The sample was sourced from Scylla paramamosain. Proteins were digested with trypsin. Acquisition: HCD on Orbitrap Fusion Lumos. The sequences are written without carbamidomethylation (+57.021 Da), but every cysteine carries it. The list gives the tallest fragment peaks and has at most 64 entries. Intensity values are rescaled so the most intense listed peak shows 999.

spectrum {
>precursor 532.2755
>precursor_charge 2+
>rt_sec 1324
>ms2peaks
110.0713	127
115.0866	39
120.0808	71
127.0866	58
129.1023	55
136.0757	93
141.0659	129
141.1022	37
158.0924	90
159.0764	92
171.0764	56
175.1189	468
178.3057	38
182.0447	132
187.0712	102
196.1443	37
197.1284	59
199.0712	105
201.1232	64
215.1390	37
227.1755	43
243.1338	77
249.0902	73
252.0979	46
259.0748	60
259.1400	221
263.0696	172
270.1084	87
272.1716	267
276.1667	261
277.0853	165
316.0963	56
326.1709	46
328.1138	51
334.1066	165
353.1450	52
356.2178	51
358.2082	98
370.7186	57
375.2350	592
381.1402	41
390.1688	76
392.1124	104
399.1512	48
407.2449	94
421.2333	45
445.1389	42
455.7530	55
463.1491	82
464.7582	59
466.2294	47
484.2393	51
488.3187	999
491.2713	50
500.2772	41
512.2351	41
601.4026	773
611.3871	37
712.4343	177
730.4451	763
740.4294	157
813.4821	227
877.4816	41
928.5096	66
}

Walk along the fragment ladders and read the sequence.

With a charge of 2+, the precursor at m/z 532.2755 amounts to 1062.536 Da as a neutral molecule.

The y series goes from the C-terminus, and its starting value is water plus a proton (19.018):
y1 175.1189: +156.1011 = R
y2 276.1667: +101.0478 = T
y3 375.2350: +99.0683 = V
y4 488.3187: +113.0837 = L/I
y5 601.4026: +113.0839 = L/I
y6 730.4451: +129.0425 = E
y7 877.4816: +147.0365 = M(+15.99)
How far from the last y ion to MH+? 186.06 = a gap consistent with W, or A + D, or E + G

b ladder from the N-terminus, baseline proton = 1.007:
b? 187.0712: +186.0639 = a gap consistent with W, or A + D, or E + G
b? 334.1066: +147.0354 = M(+15.99)
b? 463.1491: +129.0425 = E

Reading, N- to C-terminus: <gap 186.0639>M[Oxidation]ELLVTR (unresolved stretches are given as masses). Leu and Ile weigh the same, so both are written L.

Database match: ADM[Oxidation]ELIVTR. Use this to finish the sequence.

AD accounts for the 186.0639 gap (calc. 186.064).
Its calculated mass is 1062.538 Da, and the precursor gives 1062.536.

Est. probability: 99%
Fragment ions: y1+ = 175.1189; y2+ = 276.1667; y3+ = 375.2350; y4+ = 488.3187; y5+ = 601.4026; y6+ = 730.4451; y7+ = 877.4816; b2+ = 187.0712; b3+ = 334.1066; b4+ = 463.1491; y1-NH3+ = 158.0924; y2-NH3+ = 259.1400; y3-NH3+ = 358.2082; y6-H2O+ = 712.4343; y7-CH4SO+ = 813.4821; y8-CH4SO+ = 928.5096; b3-CH4SO+ = 270.1084; b3-H2O+ = 316.0963; b4-CH4SO+ = 399.1512; b4-H2O+ = 445.1389; b5-CH4SO+ = 512.2351; a2+ = 159.0764; precursor-CH4SO++ = 500.2772; internal-VT = 201.1232; internal-EL-CO = 215.1390; internal-LI = 227.1755; internal-EL = 243.1338; internal-M[Oxidation]E-CO = 249.0902; internal-M[Oxidation]E-H2O = 259.0748; internal-DM[Oxidation] = 263.0696; internal-M[Oxidation]E = 277.0853; internal-ELI = 356.2178; internal-M[Oxidation]EL = 390.1688; internal-DM[Oxidation]E = 392.1124